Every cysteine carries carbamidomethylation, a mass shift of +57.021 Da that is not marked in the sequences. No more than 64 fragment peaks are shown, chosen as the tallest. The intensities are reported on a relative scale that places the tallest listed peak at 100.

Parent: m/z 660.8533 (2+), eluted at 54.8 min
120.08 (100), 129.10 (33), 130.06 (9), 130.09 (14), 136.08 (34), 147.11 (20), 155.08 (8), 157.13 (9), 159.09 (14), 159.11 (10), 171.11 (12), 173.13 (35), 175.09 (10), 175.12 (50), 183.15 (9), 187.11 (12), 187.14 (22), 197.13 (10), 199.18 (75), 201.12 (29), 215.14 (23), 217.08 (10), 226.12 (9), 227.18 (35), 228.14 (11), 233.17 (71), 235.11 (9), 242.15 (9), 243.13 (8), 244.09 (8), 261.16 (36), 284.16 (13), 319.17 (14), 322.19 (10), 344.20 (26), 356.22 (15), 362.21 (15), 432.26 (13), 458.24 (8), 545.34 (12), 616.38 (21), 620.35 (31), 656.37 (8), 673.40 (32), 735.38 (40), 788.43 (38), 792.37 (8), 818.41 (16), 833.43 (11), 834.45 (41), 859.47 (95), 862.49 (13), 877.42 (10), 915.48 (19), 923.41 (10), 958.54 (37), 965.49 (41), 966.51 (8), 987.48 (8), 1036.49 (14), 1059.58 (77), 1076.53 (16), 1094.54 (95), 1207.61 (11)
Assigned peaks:
120.08  imm F
175.12  y1
199.18  a2
227.18  b2
322.19  y2
356.22  b3
620.35  y5
735.38  y6
834.45  y7
965.49  y8
1076.53  y9-18
1094.54  y9
1207.61  y10
ID: IIEMVDANIFR - very high
Chemical formula: C59H97N15O17S; Precursor error: +1.0 ppm; Matched intensity: 36%; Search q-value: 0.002; Measured neutral mass: 1319.692 Da; Order taken from the database: A7-I9

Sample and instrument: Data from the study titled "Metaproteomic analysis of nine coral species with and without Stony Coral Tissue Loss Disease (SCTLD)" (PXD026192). Sample conditions: organism: Meandrina meandrites; material: coral nubbin (tissue with skeleton). enzyme=trypsin. The mass spectrometer used for acquisition was Orbitrap Fusion Lumos.